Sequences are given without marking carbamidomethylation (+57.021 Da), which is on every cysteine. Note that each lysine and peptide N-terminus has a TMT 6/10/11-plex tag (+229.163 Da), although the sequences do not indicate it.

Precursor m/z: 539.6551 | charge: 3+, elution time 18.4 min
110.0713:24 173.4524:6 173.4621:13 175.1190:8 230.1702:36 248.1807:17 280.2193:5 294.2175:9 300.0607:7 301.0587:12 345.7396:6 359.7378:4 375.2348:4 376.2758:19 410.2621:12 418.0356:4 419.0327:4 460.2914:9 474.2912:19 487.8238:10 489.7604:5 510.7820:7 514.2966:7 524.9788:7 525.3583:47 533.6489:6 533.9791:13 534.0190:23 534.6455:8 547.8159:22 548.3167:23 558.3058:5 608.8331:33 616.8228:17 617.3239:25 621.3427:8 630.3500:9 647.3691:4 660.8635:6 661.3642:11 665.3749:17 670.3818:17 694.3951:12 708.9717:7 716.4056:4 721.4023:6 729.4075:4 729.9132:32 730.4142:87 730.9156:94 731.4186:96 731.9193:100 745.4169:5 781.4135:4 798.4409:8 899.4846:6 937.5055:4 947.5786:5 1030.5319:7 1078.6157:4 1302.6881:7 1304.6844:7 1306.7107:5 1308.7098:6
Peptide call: KMTQMYK [very likely]
Modifications: only the fixed ones
Molecular formula: C64[13C]12H128N13[15N]3O17S2
Intensity explained: 17%
Cleavages seen: 6 of 6
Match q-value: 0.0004
Source protein: Dynein axonemal heavy chain 6 (DNAH6, Q9C0G6)
Protein's organism: Homo sapiens
Precursor neutral mass: 1615.943 Da
Order taken from the database: none
Peaks accounted for:
110.0713 24 unassigned
173.4524 6 unassigned
173.4621 13 unassigned
175.1190 8 unassigned
230.1702 36 cleaved tag
248.1807 17 unassigned
280.2193 5 unassigned
294.2175 9 b1++
300.0607 7 unassigned
301.0587 12 unassigned
345.7396 6 unassigned
359.7378 4 b2++
375.2348 4 unassigned
376.2758 19 y1
410.2621 12 b3++
418.0356 4 unassigned
419.0327 4 unassigned
460.2914 9 unassigned
474.2912 19 b4++
487.8238 10 unassigned
489.7604 5 unassigned
510.7820 7 unassigned
514.2966 7 unassigned
524.9788 7 unassigned
525.3583 47 unassigned
533.6489 6 prec-H2O+++
533.9791 13 prec-NH3+++
534.0190 23 unassigned
534.6455 8 unassigned
547.8159 22 unassigned
548.3167 23 unassigned
558.3058 5 unassigned
608.8331 33 unassigned
616.8228 17 unassigned
617.3239 25 unassigned
621.3427 8 b6++
630.3500 9 unassigned
647.3691 4 unassigned
660.8635 6 unassigned
661.3642 11 unassigned
665.3749 17 unassigned
670.3818 17 y3
694.3951 12 unassigned
708.9717 7 unassigned
716.4056 4 unassigned
721.4023 6 unassigned
729.4075 4 unassigned
729.9132 32 unassigned
730.4142 87 unassigned
730.9156 94 unassigned
731.4186 96 unassigned
731.9193 100 unassigned
745.4169 5 unassigned
781.4135 4 y4-NH3
798.4409 8 y4
899.4846 6 y5
937.5055 4 unassigned
947.5786 5 b4
1030.5319 7 y6
1078.6157 4 b5
1302.6881 7 unassigned
1304.6844 7 unassigned
1306.7107 5 unassigned
1308.7098 6 unassigned

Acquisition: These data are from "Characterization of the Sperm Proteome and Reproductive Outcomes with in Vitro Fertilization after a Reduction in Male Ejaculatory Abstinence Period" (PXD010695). Species sampled: Homo sapiens. Experimental condition: material: sperm from semen; clinical group: normal. The digestion used trypsin. Recorded with HCD fragmentation (instrument: Orbitrap Fusion).